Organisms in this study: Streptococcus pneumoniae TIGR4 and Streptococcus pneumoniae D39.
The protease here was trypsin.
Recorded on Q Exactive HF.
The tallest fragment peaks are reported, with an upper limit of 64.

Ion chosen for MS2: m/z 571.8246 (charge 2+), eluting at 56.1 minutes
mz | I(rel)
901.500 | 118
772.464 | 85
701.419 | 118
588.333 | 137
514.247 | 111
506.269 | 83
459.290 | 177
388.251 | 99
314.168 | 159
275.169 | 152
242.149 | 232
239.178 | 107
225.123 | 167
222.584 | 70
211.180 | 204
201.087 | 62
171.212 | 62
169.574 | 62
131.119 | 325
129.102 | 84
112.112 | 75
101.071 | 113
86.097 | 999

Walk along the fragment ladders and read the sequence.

The precursor's neutral mass is 1141.635 Da, given m/z 571.8246 and charge 2+.

Reading from the C-terminal end, the y series starts at water plus a proton (19.018):
y2 275.169: +256.151 = a gap that fits K + Q (order open)
y3 388.251: +113.082 = L/I
y4 459.290: +71.039 = A
y5 588.333: +129.043 = E
y6 701.419: +113.086 = L/I
y7 772.464: +71.045 = A
y8 901.500: +129.036 = E
From: last y ion; to: whole peptide (MH+); difference: 241.14 = a gap that fits L/I + Q (order open)

Result: [gap 241.14]EALEAL[gap 256.151], incomplete where a mass is shown. L = Leu or Ile.

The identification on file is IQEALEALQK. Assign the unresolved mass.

Gap 241.14 -> IQ (241.143)
Gap 256.151 -> QK (256.154)
Its calculated mass is 1141.634 Da, and the precursor gives 1141.635.

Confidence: 0.99
Ion assignments: Imm-L/I = 86.097, Imm-Q = 101.071, y1-H2O = 129.102, int(EA) = 201.087, b2-NH3 = 225.123, b2 = 242.149, y2 = 275.169, int(EAL) = 314.168, y3 = 388.251, y4 = 459.290, y9-H2O++ = 506.269, y5 = 588.333, y6 = 701.419, y7 = 772.464, y8 = 901.500